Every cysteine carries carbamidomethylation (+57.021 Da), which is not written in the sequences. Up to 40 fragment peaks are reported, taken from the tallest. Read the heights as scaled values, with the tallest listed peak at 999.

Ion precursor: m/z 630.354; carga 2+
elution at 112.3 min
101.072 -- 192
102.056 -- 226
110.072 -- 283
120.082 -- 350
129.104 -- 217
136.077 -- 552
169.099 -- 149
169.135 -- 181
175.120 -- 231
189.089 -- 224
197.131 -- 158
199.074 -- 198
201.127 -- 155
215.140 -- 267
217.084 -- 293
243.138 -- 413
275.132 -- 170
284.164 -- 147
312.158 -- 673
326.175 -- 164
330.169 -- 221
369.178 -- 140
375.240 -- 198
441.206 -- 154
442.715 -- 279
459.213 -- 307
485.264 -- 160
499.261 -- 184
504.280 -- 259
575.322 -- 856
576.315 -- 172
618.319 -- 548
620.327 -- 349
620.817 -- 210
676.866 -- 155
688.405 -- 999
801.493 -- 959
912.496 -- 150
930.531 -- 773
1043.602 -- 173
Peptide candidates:
#1 TLDEILQEK[+43.0058]K | moderate, 70%
#2 TLDEILQEKK[+43.0058] | very low, 20%
Same sequence; the site is what is uncertain.
Neutral mass: 1258.693 Da
Peak annotations (first sequence): 688.405 y5, 801.493 y6, 575.322 y4, 930.531 y7, 312.158 b3-H2O, 243.138 internal EI, 459.213 b4, 215.140 b2, 102.056 imm. E, 330.169 b3, 129.104 y1-H2O, 101.072 imm. Q, 197.131 b2-H2O, 441.206 b4-H2O

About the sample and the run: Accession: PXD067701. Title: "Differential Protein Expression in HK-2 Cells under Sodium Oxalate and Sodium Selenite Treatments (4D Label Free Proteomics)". Sample organism: Homo sapiens. Experimental condition: strain: HK-2; material: cells; treatment: sodium oxalate. The digest was prepared with trypsin. Peptides were fragmented with HCD and the spectra were recorded on Q Exactive.